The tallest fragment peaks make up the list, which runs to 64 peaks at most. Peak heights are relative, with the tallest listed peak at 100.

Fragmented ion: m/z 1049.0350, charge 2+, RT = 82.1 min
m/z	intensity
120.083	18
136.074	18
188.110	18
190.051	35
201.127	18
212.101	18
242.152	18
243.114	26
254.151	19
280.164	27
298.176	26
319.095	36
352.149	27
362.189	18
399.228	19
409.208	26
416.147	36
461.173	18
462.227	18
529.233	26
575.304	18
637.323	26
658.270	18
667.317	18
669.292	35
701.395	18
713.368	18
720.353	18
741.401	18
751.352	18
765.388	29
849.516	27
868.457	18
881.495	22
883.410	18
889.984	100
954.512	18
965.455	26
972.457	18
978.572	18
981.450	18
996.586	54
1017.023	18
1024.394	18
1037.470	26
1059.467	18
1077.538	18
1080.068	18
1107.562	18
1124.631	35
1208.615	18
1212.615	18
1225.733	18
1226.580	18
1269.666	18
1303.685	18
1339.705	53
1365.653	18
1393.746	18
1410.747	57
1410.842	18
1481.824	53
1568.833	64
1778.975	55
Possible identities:
* [Acetyl]-M[Oxidation]EPLSAANTQFSLNLFKK (99%)
Mods: acetylation on the N-terminus and oxidation on M1
Molecular formula: C94H149N23O29S
Calculated monoisotopic mass: 2096.0612 Da
Error: -2.8 ppm
Share of listed intensity explained: 49%
Bonds covered: 9 of 17
Fragment ions:
120.083	18	F immonium
136.074	18	?
188.110	18	?
190.051	35	b1
201.127	18	?
212.101	18	?
242.152	18	?
243.114	26	?
254.151	19	?
280.164	27	internal PLS-H2O
298.176	26	internal PLS
319.095	36	b2
352.149	27	b3-CH4SO
362.189	18	?
399.228	19	?
409.208	26	?
416.147	36	b3
461.173	18	?
462.227	18	?
529.233	26	b4
575.304	18	?
637.323	26	?
658.270	18	?
667.317	18	?
669.292	35	b6-H2O
701.395	18	?
713.368	18	?
720.353	18	?
741.401	18	y13²⁺
751.352	18	?
765.388	29	?
849.516	27	y7
868.457	18	?
881.495	22	y16-NH3²⁺
883.410	18	?
889.984	100	y16²⁺
954.512	18	y17²⁺
965.455	26	?
972.457	18	?
978.572	18	y8-H2O
981.450	18	?
996.586	54	y8
1017.023	18	?
1024.394	18	?
1037.470	26	?
1059.467	18	?
1077.538	18	?
1080.068	18	?
1107.562	18	?
1124.631	35	y9
1208.615	18	?
1212.615	18	?
1225.733	18	?
1226.580	18	?
1269.666	18	?
1303.685	18	?
1339.705	53	?
1365.653	18	?
1393.746	18	y12-NH3
1410.747	57	y12
1410.842	18	?
1481.824	53	y13
1568.833	64	y14
1778.975	55	y16

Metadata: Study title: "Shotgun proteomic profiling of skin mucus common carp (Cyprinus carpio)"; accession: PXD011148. The sample under study is from Cyprinus carpio. Experimental condition: material: skin mucus; treatment: Ichthyophthirius multifiliis exposure by cohabitation; time: 1 day post-exposure; group: exposed 1 day. For digestion, trypsin was used. Instrument of acquisition: TripleTOF 5600.